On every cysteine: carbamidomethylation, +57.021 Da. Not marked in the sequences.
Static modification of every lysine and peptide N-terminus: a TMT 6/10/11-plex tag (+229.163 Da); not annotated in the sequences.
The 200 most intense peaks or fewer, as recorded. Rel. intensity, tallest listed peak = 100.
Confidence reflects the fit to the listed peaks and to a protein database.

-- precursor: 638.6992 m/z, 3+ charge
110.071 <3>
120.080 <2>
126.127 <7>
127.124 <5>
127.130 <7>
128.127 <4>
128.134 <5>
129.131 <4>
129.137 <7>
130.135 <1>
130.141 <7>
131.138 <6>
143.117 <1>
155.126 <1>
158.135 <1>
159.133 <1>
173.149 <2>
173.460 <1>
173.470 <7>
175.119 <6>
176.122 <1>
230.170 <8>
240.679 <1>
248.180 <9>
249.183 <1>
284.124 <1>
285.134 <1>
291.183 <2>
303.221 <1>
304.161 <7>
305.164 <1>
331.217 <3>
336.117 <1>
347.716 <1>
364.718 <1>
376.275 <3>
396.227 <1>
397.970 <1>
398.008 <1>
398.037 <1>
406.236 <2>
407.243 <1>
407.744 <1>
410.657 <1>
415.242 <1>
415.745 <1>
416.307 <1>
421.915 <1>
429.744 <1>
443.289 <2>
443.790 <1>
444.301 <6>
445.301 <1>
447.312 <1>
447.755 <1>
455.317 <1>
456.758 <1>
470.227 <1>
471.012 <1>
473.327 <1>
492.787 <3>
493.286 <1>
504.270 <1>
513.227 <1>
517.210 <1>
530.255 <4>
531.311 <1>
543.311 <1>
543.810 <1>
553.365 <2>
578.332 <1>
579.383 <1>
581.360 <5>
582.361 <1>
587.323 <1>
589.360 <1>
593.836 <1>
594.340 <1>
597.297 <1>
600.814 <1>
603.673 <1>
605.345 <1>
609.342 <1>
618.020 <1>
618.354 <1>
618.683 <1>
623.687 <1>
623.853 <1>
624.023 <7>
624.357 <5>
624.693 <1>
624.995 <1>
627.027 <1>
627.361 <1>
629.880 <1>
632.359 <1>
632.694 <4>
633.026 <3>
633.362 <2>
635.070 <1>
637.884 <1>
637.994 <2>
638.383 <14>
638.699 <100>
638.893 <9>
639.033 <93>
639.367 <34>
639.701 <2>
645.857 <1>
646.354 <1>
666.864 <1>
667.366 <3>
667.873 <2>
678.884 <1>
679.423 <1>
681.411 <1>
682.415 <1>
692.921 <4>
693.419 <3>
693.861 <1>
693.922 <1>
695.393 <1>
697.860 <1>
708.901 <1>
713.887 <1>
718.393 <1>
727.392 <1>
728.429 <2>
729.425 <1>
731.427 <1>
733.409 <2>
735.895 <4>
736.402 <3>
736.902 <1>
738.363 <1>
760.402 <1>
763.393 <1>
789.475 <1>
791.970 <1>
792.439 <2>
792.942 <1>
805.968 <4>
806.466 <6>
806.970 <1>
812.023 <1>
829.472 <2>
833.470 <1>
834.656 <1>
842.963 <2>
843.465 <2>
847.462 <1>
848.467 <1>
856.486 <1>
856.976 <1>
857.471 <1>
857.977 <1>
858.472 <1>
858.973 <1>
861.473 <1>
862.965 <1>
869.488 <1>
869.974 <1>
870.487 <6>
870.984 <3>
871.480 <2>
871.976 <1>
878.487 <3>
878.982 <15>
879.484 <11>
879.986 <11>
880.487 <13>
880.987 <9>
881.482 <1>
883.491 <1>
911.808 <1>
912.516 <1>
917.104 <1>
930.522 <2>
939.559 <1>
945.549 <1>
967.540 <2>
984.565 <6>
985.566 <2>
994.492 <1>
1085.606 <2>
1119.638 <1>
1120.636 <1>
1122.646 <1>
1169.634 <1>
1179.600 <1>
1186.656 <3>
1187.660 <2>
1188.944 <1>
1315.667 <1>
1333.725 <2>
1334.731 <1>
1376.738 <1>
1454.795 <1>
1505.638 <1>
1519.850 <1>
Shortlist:
  TLHFTTPKPEER, near certain
PTMs: only the fixed ones
Molecular formula: C81[13C]8H142N20[15N]2O24
Theoretical neutral mass: 1913.0776 Da
Mass error: -1.0 ppm
Intensity explained: 68%
Bond coverage: 9 of 11
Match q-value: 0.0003
Measured neutral mass: 1913.076 Da
Ions assigned:
imm(H): 110.071
imm(F): 120.080
reporter: 126.127
reporter: 127.124
reporter: 127.130
reporter: 128.127
reporter: 128.134
reporter: 129.131
reporter: 129.137
reporter: 130.135
reporter: 130.141
reporter: 131.138
y1: 175.119
y1 13C: 176.122
intact tag: 230.170
int HF: 285.134
b3²⁺: 291.183
a1: 303.221
y2: 304.161
y2 13C: 305.164
b1: 331.217
b4²⁺: 364.718
b5-H2O²⁺: 406.236
b5²⁺: 415.242
b5²⁺ 13C: 415.745
a2: 416.307
b2: 444.301
b2 13C: 445.301
int PK: 455.317
b6-H2O²⁺: 456.758
y6²⁺: 492.787
y6²⁺ 13C: 493.286
y4-NH3: 513.227
y4: 530.255
y7²⁺: 543.311
y7²⁺ 13C: 543.810
a3: 553.365
b3: 581.360
b3 13C: 582.361
y8²⁺: 593.836
y8²⁺ 13C: 594.340
prec-H2O³⁺: 632.694
prec-H2O³⁺ 13C: 633.026
prec-H2O³⁺ 13C2: 633.362
prec³⁺: 638.699
prec³⁺ 13C: 639.033
prec³⁺ 13C2: 639.367
prec³⁺ 13C3: 639.701
y9²⁺: 667.366
y9²⁺ 13C: 667.873
int PKPE: 681.411
b8²⁺: 692.921
b8²⁺ 13C: 693.419
b8²⁺ 13C2: 693.922
y10-NH3²⁺: 727.392
b4: 728.429
y10²⁺: 735.895
y10²⁺ 13C: 736.402
y10²⁺ 13C2: 736.902
y11²⁺: 792.439
y11²⁺ 13C: 792.942
b10²⁺: 805.968
b10²⁺ 13C: 806.466
b10²⁺ 13C2: 806.970
b5: 829.472
b11-H2O²⁺: 861.473
b11²⁺: 870.487
b11²⁺ 13C: 870.984
b11²⁺ 13C2: 871.480
b11²⁺ 13C3: 871.976
b6-H2O: 912.516
b6: 930.522
y6-NH3: 967.540
y6: 984.565
y6 13C: 985.566
y7: 1085.606
y8-NH3: 1169.634
y8: 1186.656
y8 13C: 1187.660
y9: 1333.725
y9 13C: 1334.731

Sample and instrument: Taxon: Thermochaetoides thermophila. The sample: strain: CGMCC 3.17990; material: mycelium; medium: CCM medium; time: 3 days growth; temperature: 30, 50 and 55 °C mixed in one TMT set; fraction: 11. Proteins were subjected to digestion with trypsin. Acquired on Q Exactive Plus with HCD.